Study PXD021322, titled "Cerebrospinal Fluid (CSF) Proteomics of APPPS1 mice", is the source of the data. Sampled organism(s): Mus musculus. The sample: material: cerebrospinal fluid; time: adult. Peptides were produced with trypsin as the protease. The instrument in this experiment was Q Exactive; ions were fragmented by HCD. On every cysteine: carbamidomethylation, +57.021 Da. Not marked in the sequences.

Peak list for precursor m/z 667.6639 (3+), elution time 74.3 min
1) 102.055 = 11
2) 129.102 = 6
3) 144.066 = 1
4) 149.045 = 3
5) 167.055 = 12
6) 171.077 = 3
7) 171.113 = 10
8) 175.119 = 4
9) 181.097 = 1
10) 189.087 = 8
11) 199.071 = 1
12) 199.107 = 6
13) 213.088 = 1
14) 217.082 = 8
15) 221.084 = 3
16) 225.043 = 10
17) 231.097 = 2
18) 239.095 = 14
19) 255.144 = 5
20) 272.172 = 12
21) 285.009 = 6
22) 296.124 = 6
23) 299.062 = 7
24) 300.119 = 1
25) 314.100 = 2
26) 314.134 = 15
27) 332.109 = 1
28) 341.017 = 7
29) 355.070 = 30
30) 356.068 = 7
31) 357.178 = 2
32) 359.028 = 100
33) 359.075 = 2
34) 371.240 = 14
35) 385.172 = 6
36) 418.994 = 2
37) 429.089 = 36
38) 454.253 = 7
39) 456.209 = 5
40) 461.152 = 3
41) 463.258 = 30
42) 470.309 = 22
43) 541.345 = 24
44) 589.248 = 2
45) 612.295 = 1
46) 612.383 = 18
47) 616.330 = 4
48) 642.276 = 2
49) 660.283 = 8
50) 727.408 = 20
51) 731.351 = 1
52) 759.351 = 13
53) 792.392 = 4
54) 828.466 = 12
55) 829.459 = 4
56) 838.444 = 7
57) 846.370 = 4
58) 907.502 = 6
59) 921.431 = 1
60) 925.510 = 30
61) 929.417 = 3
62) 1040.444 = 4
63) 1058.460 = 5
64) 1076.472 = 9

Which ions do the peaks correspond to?
102.055 imm E, 171.113 int. AV, 175.119 y1+, 181.097 int. PT-H2O, 189.087 a2+, 199.071 b2-H2O+, 199.107 int. PT, 213.088 int. TE-H2O, 217.082 b2+, 231.097 int. TE, 255.144 y2-NH3+, 272.172 y2+, 296.124 int. PTD-H2O, 314.100 b3-H2O+, 314.134 int. PTD, 332.109 b3+, 357.178 int. DAAV, 371.240 y3+, 385.172 int. PTDA, 454.253 y9-H2O++, 456.209 int. PTDAA, 461.152 b4+, 463.258 y9++, 470.309 y4+, 541.345 y5+, 589.248 b5+, 612.383 y6+, 642.276 b6-H2O+, 660.283 b6+, 727.408 y7+, 759.351 b7+, 907.502 y9-H2O+, 925.510 y9+, 929.417 b9-H2O+, 1058.460 b10-H2O+, 1076.472 b10+

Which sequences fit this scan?
DTDEKAVSTEPTDAAVVPR, secure

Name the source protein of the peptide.
SPARC-like protein 1 (Sparcl1, P70663), residues 309 to 327.